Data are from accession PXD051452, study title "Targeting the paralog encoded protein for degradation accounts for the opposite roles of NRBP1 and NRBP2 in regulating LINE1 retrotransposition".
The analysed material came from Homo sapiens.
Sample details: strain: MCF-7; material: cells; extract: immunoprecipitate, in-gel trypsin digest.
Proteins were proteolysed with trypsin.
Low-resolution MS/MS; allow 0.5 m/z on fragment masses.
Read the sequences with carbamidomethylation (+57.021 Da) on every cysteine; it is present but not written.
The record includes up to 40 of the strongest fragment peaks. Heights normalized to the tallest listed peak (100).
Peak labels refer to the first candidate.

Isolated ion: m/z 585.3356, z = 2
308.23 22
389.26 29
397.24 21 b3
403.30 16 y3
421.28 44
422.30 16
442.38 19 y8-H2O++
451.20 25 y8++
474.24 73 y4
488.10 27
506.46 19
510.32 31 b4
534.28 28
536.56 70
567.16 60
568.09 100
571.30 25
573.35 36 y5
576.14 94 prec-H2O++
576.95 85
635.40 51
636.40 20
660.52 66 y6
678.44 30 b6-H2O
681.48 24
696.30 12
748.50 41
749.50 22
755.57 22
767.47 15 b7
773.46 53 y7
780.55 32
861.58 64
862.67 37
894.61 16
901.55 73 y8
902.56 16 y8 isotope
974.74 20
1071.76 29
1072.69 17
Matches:
1. [+42.0106]-LIQLSVANNR (80%)
Measured neutral mass: 1168.657 Da